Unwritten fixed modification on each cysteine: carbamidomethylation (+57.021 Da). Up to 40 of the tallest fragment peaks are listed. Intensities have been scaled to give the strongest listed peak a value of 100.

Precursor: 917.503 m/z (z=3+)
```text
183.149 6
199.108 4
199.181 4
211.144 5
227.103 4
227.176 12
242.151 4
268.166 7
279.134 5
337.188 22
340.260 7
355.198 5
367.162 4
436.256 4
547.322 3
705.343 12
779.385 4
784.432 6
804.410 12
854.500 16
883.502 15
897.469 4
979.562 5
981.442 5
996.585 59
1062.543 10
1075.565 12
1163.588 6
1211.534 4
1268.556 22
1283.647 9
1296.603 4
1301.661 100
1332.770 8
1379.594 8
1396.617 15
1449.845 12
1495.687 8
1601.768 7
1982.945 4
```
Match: KASLNVGNVLPLGSVPEGTIVSNVEEK 0.90
Calculated mass: 2749.4862 Da | Explained intensity: 62% | Backbone bonds with an ion: 8 of 26 | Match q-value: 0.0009 | Source protein: Large ribosomal subunit protein uL2B (RPL2B, P0CX46) | Protein's organism: Saccharomyces cerevisiae | Residues whose order the peaks leave open: K1-N8, L12-V15, P16-E17, G18-I20, S22-K27
Fragment ions:
```text
183.149 6 [int(LP-CO)]
199.108 4 [int(PE-CO)]
199.181 4 [unassigned]
211.144 5 [int(LP)]
227.103 4 [int(PE)]
227.176 12 [unassigned]
242.151 4 [unassigned]
268.166 7 [int(PLG)]
279.134 5 [unassigned]
337.188 22 [unassigned]
340.260 7 [unassigned]
355.198 5 [int(PLGS)]
367.162 4 [unassigned]
436.256 4 [unassigned]
547.322 3 [b11++]
705.343 12 [y6]
779.385 4 [unassigned]
784.432 6 [b8]
804.410 12 [y7]
854.500 16 [unassigned]
883.502 15 [b9]
897.469 4 [unassigned]
979.562 5 [b10-NH3]
981.442 5 [unassigned]
996.585 59 [b10]
1062.543 10 [unassigned]
1075.565 12 [y10]
1163.588 6 [unassigned]
1211.534 4 [unassigned]
1268.556 22 [unassigned]
1283.647 9 [y12-H2O]
1296.603 4 [unassigned]
1301.661 100 [y12]
1332.770 8 [b14-H2O]
1379.594 8 [unassigned]
1396.617 15 [unassigned]
1449.845 12 [b15]
1495.687 8 [unassigned]
1601.768 7 [unassigned]
1982.945 4 [unassigned]
```

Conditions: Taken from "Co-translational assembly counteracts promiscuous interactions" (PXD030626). The material is from Saccharomyces cerevisiae. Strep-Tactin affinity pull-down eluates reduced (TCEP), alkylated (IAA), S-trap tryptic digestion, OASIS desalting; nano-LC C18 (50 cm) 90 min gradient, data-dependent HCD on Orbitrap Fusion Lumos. Sample conditions: material: affinity pull-down eluate. Enzyme used for proteolysis: trypsin. The instrument in this experiment was Orbitrap Fusion Lumos. Fragment peaks have been charge-reduced to 1+ wherever their charge could be determined.